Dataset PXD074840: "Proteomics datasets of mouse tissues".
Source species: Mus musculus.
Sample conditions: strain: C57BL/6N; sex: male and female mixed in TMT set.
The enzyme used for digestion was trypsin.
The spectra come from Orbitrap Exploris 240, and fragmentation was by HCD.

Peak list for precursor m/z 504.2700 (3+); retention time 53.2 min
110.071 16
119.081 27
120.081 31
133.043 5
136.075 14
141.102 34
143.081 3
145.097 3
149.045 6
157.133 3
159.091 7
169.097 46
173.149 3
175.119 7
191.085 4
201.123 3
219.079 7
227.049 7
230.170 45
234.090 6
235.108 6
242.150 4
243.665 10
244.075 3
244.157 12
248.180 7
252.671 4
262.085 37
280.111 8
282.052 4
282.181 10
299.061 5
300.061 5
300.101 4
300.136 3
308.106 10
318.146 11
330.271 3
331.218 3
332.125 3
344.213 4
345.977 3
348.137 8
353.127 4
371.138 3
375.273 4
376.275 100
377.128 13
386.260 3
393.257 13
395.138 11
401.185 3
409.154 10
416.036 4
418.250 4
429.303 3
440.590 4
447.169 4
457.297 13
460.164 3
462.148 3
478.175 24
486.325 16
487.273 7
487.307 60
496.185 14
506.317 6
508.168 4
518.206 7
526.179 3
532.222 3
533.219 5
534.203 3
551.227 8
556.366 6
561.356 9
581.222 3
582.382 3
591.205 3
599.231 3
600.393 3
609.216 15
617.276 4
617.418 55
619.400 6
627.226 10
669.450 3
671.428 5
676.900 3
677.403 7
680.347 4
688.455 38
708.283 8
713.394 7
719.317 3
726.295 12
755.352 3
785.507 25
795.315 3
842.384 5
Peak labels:
mz,ion
376.275,y1+ +K[TMT6plex]
252.671,y2++ +Q
617.418,y3+ +L
688.455,y4+ +A
785.507,y5+ +P
393.257,y5++
262.085,b2+ +TC[Carbamidomethyl]
409.154,b3+ +F
496.185,b4+ +S
627.226,b5+ +M
726.295,b6+ +V
486.325,y2-H2O+
487.307,y2-NH3+
244.157,y2-NH3++
600.393,y3-NH3+
671.428,y4-NH3+
244.075,b2-H2O+
478.175,b4-H2O+
609.216,b5-H2O+
708.283,b6-H2O+
234.090,a2+
599.231,a5+
141.102,internal-PA-CO
169.097,internal-PA
191.085,internal-SM-CO
219.079,internal-SM
235.108,internal-FS
242.150,internal-LQ
280.111,internal-C[Carbamidomethyl]F-CO
282.181,internal-PAL
300.136,internal-SMV-H2O
308.106,internal-C[Carbamidomethyl]F
318.146,internal-SMV
377.128,internal-C[Carbamidomethyl]FS-H2O
395.138,internal-C[Carbamidomethyl]FS
526.179,internal-C[Carbamidomethyl]FSM
120.081,imm F
133.043,imm C(cam)
230.170,whole tag
What it could be: {"TC[Carbamidomethyl]FSMVPALQK[TMT6plex]": 0.99}
Mods: carbamidomethylation on C2 and a TMT 6/10/11-plex tag on K11
Precursor error: -0.3 ppm
Cleavages seen: 9 of 10
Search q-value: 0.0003
Protein: Isochorismatase domain-containing protein 2A (Isoc2a, P85094)
Protein positions: 83-93
Organism: Mus musculus